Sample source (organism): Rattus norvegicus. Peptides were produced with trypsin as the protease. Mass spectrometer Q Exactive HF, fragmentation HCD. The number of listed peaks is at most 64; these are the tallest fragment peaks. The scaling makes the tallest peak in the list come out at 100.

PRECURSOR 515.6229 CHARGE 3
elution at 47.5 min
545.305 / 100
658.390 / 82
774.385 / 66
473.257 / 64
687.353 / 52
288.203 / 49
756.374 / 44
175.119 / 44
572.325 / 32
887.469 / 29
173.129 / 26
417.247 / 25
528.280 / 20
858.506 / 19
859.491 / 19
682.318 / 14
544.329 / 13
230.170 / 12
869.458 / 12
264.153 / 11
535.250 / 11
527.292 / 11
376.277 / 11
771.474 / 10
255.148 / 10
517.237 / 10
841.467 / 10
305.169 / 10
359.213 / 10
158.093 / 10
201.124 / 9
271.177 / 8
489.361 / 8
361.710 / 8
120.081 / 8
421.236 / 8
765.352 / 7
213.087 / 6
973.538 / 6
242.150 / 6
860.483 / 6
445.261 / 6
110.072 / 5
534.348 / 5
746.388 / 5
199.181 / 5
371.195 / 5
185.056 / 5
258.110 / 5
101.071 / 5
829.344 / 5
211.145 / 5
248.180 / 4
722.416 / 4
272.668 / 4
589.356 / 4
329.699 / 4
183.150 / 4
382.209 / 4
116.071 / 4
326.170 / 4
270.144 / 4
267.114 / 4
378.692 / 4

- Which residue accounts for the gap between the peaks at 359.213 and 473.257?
  The spacing of 114.044 matches asparagine (N), whose residue mass is 114.043.

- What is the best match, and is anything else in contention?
  (tmt)-ENVDSLIQELR - 99%

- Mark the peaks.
  101.071 -> imm Q | 158.093 -> y1-NH3 | 173.129 -> internal SL-CO | 175.119 -> y1 | 201.124 -> internal SL | 230.170 -> whole tag | 242.150 -> internal IQ | 258.110 -> internal QE | 264.153 -> y4-H2O²⁺ | 271.177 -> y2-NH3 | 288.203 -> y2 | 329.699 -> y5²⁺ | 359.213 -> b1 | 371.195 -> internal IQE | 417.247 -> y3 | 445.261 -> a2 | 473.257 -> b2 | 527.292 -> y4-H2O | 528.280 -> y4-NH3 | 544.329 -> a3 | 545.305 -> y4 | 572.325 -> b3 | 658.390 -> y5 | 687.353 -> b4 | 746.388 -> a5 | 756.374 -> b5-H2O | 771.474 -> y6 | 774.385 -> b5 | 858.506 -> y7 | 869.458 -> b6-H2O | 887.469 -> b6 | 973.538 -> y8

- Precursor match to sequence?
  Against the calculated m/z of 515.6209, the error is +3.9 ppm.

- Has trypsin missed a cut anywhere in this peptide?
  No.